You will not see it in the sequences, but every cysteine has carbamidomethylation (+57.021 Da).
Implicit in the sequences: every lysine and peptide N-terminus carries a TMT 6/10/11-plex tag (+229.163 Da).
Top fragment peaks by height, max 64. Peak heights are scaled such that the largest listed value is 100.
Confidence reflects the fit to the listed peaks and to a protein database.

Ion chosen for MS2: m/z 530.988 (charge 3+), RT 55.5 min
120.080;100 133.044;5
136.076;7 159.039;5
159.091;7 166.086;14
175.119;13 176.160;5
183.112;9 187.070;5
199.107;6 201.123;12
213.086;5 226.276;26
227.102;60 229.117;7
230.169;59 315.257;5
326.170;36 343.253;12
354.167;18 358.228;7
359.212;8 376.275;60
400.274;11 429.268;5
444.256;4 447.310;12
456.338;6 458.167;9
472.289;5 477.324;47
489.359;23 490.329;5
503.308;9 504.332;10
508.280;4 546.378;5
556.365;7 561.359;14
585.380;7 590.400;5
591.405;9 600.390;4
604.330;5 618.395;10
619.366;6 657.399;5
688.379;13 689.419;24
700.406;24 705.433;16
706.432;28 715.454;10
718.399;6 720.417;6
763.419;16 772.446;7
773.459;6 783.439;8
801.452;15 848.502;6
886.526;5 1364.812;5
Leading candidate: EIFSGLPELK [high]
Monoisotopic mass: 1589.9434 Da
Share of listed intensity explained: 35%
Bonds covered: 7 of 9
Protein: tRNA (cytosine(72)-C(5))-methyltransferase NSUN6 (NSUN6, Q8TEA1)
Species: Homo sapiens
Precursor neutral mass: 1589.942 Da
Order not shown by the fragments: I2-F3, S4-G5
Peak assignments: imm. F at 120.080, y1 at 376.275, tag ion at 230.169, y2 at 489.359, b5 at 763.419, b4-H2O at 688.379, y3 at 618.395, y4 at 715.454, b1 at 359.212, y4++ at 358.228, b3 at 619.366, y3-H2O at 600.390

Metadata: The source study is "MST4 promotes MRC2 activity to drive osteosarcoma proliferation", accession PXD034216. Sample organism: Homo sapiens. Sample conditions: strain: SaOS-2; material: osteosarcoma cells; tmt mix: MST4 overexpression and empty vector control, three replicates each. The proteins had been digested by trypsin. The instrument was Orbitrap Fusion, and the fragmentation method was HCD.